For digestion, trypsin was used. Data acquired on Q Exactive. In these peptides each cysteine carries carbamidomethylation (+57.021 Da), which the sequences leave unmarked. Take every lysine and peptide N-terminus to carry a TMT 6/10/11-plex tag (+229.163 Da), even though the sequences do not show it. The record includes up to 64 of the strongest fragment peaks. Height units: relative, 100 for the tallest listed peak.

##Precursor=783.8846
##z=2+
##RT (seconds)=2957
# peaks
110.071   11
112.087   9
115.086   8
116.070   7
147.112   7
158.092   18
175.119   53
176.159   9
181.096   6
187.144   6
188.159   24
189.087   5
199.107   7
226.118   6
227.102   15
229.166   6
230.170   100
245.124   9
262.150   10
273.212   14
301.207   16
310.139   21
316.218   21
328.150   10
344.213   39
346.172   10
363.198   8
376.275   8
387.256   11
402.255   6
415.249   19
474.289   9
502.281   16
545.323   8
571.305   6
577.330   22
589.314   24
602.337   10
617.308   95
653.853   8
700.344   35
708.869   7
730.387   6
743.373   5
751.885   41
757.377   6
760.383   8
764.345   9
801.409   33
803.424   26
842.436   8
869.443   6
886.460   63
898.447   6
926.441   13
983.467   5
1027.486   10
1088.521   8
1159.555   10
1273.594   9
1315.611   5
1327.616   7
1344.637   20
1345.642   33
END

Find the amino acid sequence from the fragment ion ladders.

The precursor at m/z 783.8846, charge 2+, has a neutral mass of 1565.755 Da.

From a start of water plus a proton (19.018), the y ions read from the C-terminal end:
y1 175.119: +156.101 = R
y2 262.150: +87.031 = S
y3 363.198: +101.048 = T
y5 577.330: +214.132 = tentatively L/I + T, order unknown
y7 803.424: +226.094 = tentatively E + P, order unknown
From the last y ion to the intact peptide (MH+): 763.34 = residues left unassigned

Reading from the N-terminal end, the b series starts at a proton (1.007):
b1 344.213: +343.206 = N with the terminal +229.16
b2 415.249: +71.036 = A
b3 502.281: +87.032 = S
b4 617.308: +115.027 = D
b5 764.345: +147.037 = M(+15.99)

Reading, N- to C-terminus: NASDM(ox){226.094}{214.132}TSR (unresolved stretches are given as masses).

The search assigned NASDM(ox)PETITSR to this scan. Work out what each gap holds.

- PE: calculated 226.095, observed 226.094
- TI: calculated 214.132, observed 214.132
Its calculated mass is 1565.756 Da, and the precursor gives 1565.755.

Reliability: firm, 99%
Assignments: 230.170 = cleaved tag, 617.308 = b4, 886.460 = y8-CH4SO, 175.119 = y1, 751.885 = parent-CH4SO²⁺, 344.213 = b1, 700.344 = b5-CH4SO, 803.424 = y7, 589.314 = a4, 577.330 = y5, 310.139 = internal PET-H2O, 316.218 = a1, 415.249 = b2, 158.092 = y1-NH3, 502.281 = b3, 926.441 = b7-CH4SO, 387.256 = a2, 346.172 = y3-NH3, 1159.555 = y11-CH4SO, 1027.486 = b8-CH4SO, 262.150 = y2, 328.150 = internal PET, 112.087 = imm R-NH3, 245.124 = y2-NH3, 474.289 = a3, 764.345 = b5, 363.198 = y3, 1088.521 = y10-CH4SO